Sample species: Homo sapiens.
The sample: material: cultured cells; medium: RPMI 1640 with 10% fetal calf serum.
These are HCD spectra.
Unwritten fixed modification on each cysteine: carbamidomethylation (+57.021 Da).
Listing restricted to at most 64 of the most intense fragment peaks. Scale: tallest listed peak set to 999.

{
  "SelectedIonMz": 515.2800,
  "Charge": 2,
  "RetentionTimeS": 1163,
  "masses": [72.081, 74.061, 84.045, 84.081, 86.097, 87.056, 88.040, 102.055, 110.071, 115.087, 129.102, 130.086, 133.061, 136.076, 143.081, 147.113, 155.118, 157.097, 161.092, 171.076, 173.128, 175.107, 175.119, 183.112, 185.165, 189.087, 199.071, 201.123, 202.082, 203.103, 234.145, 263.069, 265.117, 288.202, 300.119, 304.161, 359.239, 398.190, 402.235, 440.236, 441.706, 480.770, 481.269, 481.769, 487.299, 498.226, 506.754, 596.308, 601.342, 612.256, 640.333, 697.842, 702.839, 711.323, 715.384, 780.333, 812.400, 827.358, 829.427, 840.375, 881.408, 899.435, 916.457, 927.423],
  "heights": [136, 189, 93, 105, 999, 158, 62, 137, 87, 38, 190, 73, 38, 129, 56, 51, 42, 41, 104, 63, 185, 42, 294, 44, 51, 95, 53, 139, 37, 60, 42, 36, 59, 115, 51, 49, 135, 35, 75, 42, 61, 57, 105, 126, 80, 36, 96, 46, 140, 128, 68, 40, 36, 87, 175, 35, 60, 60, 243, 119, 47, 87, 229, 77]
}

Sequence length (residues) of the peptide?
Number of residues: 9.

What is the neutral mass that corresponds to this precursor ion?
A neutral mass of 1028.545 Da follows from (m/z − 1.00728) × 2.

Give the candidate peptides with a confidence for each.
LSNNNQALR
Match confidence: high, 90%
Not ruled out: none found

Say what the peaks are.
84.045 [Imm-Q-NH3], 86.097 [Imm-L/I], 87.056 [Imm-N], 173.128 [a2], 175.119 [y1], 183.112 [b2-H2O], 201.123 [b2], 202.082 [int SN], 288.202 [y2], 359.239 [y3], 487.299 [y4], 601.342 [y5], 715.384 [y6], 812.400 [y7-NH3], 829.427 [y7], 899.435 [y8-NH3], 916.457 [y8]

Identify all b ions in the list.
b2.

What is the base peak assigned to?
Peak at m/z 86.097, assigned Imm-L/I: the immonium ion of leucine or isoleucine.